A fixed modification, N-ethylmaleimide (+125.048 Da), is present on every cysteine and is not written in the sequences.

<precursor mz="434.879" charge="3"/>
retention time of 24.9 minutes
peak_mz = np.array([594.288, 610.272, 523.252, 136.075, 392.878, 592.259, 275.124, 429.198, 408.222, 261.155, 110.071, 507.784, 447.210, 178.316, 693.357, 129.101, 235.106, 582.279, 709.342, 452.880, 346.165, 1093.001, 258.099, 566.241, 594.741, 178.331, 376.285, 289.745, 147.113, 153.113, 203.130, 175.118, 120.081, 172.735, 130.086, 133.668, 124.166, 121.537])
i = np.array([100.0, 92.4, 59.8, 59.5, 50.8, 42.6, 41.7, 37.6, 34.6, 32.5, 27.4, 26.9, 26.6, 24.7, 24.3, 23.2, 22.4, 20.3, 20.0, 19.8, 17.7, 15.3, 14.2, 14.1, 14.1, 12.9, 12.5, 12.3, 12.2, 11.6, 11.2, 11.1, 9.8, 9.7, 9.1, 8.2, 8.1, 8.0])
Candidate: HHATYVAN(+0.98)FNK
Match confidence: secure
Elemental formula: C59H83N17O17; Calculated monoisotopic mass: 1301.6153 Da; Share of listed intensity explained: 65%
Peak assignments: 110.071: H immonium, 120.081: F immonium, 129.101: y1-18, 130.086: y1-17, 136.075: Y immonium, 147.113: y1, 261.155: y2, 275.124: b2, 346.165: b3, 408.222: y3, 447.210: b4, 523.252: y4, 582.279: a5, 592.259: b5-18, 594.288: y5, 610.272: b5, 693.357: y6, 709.342: b6

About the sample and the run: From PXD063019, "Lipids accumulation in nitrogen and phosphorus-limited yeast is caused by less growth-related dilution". Species in the dataset: Yarrowia lipolytica and Rhodotorula toruloides. The sample: strain: IFO0880; material: cells; method: label-free data-dependent acquisition, Orbitrap Fusion Lumos. Digested with trypsin. Fragmentation method: HCD.